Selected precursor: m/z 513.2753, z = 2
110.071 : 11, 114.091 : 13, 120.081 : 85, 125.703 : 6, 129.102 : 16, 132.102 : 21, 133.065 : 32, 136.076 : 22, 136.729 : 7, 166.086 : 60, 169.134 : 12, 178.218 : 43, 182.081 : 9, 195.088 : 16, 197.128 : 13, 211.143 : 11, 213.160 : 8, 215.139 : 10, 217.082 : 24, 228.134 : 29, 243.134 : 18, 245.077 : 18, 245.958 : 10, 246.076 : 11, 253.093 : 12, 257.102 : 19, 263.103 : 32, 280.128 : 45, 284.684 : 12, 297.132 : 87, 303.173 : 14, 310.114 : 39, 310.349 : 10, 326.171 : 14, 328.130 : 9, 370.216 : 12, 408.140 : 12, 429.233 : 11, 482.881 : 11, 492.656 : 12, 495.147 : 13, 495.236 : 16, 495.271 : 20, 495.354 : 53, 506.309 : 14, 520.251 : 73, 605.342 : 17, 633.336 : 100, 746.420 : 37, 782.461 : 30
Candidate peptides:
* GHDPIILNF, probability 99%
Modified residues: none
Chemical formula: C48H72N12O13
Error: +1.8 ppm
Bond coverage: 6 of 8
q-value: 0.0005
From protein: Putative prolyl-tRNA synthetase associated domain-containing protein 1 (PRORSD1P, A6NEY8)
Position in protein: 160-168
Organism: Homo sapiens
Neutral mass: 1024.536 Da
Peak assignments: 110.07 imm. H | 120.08 imm. F | 166.09 y1 | 195.09 b2 | 211.14 internal PI | 228.13 internal LN | 253.09 internal HD | 263.10 y2-NH3 | 280.13 y2 | 310.11 b3 | 326.17 internal DPI | 520.25 b5 | 605.34 a6 | 633.34 b6 | 746.42 b7

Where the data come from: The sample under study is from Homo sapiens. The study maps HLA class I peptides presented by primary hepatocytes isolated from liver tissue of patients with HBV infection and/or hepatocellular carcinoma, to find HBV-derived and tumour-associated antigen peptides for immunotherapy. Hepatocytes from tumour-free and tumour tissues were isolated without perfusion, HLA-I complexes were immunoprecipitated, and the eluted peptides were identified by LC-MS/MS. Recorded for this sample: extract: HLA-I bound peptides (immunoprecipitation). Enzyme field: none; sample not digested. The instrument in this experiment was Orbitrap Fusion Lumos; ions were fragmented by HCD.